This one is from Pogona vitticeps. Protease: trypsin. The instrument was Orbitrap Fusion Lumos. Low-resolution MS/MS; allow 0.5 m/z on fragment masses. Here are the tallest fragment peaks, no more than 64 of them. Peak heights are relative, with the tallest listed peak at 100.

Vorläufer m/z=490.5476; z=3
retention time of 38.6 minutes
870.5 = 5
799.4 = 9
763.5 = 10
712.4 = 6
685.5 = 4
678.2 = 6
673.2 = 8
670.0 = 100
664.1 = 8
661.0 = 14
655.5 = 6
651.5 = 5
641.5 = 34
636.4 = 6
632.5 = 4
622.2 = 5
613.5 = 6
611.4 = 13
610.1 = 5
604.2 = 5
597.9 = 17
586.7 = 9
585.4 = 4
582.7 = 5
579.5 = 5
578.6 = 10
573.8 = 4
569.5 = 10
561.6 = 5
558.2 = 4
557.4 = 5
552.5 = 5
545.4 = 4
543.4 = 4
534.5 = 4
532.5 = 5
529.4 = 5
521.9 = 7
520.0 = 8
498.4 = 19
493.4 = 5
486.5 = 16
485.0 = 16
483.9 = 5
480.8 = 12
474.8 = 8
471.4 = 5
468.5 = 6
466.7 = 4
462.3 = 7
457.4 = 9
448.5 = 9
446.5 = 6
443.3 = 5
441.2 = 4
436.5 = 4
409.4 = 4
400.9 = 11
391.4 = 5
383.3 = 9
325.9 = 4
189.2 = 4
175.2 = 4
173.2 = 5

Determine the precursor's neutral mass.
It is 1468.621 Da, since (m/z − 1.00728) × 3 gives that value.

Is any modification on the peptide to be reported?
No, nothing to report.

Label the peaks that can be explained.
175.2 = y1 | 189.2 = b2 | 462.3 = y8²⁺ | 480.8 = b10-H2O²⁺ | 485.0 = precursor-H2O³⁺ | 520.0 = y9²⁺ | 569.5 = y10²⁺ | 597.9 = y11²⁺ | 641.5 = y12²⁺ | 661.0 = y13-H2O²⁺ | 670.0 = y13²⁺

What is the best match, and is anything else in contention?
* MGSGVDRMGSGMER: 0.99

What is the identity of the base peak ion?
The ion at m/z 670.0 is y13²⁺, corresponding to the last 13 residues (GSGVDRMGSGMER), charge 2+.